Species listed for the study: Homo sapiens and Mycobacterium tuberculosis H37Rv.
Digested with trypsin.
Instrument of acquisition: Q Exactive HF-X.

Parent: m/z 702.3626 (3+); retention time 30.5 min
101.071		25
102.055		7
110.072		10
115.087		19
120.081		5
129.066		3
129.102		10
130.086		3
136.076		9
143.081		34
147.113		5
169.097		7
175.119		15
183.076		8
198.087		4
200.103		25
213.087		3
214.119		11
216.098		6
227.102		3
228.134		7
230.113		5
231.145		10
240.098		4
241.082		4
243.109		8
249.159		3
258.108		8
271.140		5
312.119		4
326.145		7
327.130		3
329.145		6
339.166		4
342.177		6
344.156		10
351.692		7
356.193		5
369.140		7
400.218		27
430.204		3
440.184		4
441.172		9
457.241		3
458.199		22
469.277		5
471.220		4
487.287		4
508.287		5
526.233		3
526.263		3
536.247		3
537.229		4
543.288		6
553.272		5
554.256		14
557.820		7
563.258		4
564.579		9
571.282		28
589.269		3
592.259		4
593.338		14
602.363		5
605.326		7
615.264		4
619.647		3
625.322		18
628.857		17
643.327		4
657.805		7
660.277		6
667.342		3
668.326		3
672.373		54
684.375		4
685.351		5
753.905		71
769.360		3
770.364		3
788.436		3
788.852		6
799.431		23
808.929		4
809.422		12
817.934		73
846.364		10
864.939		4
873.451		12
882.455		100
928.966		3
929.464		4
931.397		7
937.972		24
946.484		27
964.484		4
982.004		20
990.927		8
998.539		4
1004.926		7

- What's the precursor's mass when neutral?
  With 1.00728 as the proton mass, (m/z − 1.00728) × 3 = 2104.066 Da.

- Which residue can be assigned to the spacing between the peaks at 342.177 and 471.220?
  A residue mass of 129.043, that of glutamate (E), matches the observed gap of 129.043.

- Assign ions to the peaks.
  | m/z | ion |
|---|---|
| 101.071 | imm Q |
| 102.055 | imm E |
| 115.087 | a2+ |
| 129.066 | int. AG |
| 136.076 | imm Y |
| 143.081 | b2+ |
| 175.119 | y1+ |
| 198.087 | int. SAG-H2O |
| 200.103 | int. AQ |
| 214.119 | b3+ |
| 216.098 | int. SAG |
| 230.113 | int. SAA |
| 240.098 | int. QE-H2O |
| 258.108 | int. QE |
| 271.140 | int. AAQ |
| 329.145 | int. AQE |
| 342.177 | b4+ |
| 430.204 | int. RGES |
| 471.220 | b5+ |
| 508.287 | y10++ |
| 557.820 | y11++ |
| 593.338 | y12++ |
| 602.363 | y6+ |
| 628.857 | y13++ |
| 672.373 | y14++ |
| 753.905 | y15++ |
| 808.929 | y16-H2O++ |
| 809.422 | y16-NH3++ |
| 817.934 | y16++ |
| 873.451 | y17-H2O++ |
| 882.455 | y17++ |
| 937.972 | y18-NH3++ |
| 946.484 | y18++ |
| 982.004 | y19++ |
| 998.539 | y10-NH3+ |

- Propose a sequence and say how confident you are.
  AAAQEQYSAAVARGESAGLVR
Probability correct: 0.99
Alternatives: nothing close